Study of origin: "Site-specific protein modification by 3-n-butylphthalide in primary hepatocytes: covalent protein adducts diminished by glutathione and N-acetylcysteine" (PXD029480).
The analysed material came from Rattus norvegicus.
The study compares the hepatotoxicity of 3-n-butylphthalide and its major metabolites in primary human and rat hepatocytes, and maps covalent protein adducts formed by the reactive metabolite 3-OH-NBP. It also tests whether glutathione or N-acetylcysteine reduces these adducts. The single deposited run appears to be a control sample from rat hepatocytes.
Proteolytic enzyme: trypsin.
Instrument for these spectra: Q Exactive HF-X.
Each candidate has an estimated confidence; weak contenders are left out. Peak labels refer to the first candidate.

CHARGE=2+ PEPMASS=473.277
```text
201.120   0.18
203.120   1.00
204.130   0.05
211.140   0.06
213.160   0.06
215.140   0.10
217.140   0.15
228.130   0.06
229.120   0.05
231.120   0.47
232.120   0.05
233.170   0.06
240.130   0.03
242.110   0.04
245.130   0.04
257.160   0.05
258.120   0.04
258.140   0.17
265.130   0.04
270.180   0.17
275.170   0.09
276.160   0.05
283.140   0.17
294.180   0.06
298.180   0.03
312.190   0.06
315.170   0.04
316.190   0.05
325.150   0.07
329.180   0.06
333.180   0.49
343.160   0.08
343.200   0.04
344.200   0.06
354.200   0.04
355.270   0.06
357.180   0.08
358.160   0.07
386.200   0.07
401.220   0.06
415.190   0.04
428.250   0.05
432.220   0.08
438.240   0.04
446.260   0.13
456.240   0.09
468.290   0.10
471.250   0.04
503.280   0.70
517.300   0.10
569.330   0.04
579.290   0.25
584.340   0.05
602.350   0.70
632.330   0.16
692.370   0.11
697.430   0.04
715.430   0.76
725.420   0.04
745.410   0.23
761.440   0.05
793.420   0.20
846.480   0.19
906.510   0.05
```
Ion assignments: 276.160 -> y2 | 333.180 -> y3 | 446.260 -> y4 | 503.280 -> y5 | 602.350 -> y6 | 715.430 -> y7 | 846.480 -> y8 | 231.120 -> b2 | 344.200 -> b3 | 258.140 -> y2-H2O | 315.170 -> y3-H2O | 428.250 -> y4-H2O | 584.340 -> y6-H2O | 697.430 -> y7-H2O | 203.120 -> a2 | 213.160 -> IV internal | 245.130 -> MI internal | 270.180 -> IVG internal | 401.220 -> MIVG internal
Suggested sequence: VMIVGIGEK
Confidence: 99%
Mods: none
Chemical formula: C42H76N10O12S
Calculated mass: 944.5365 Da
Measured neutral mass: 944.539 Da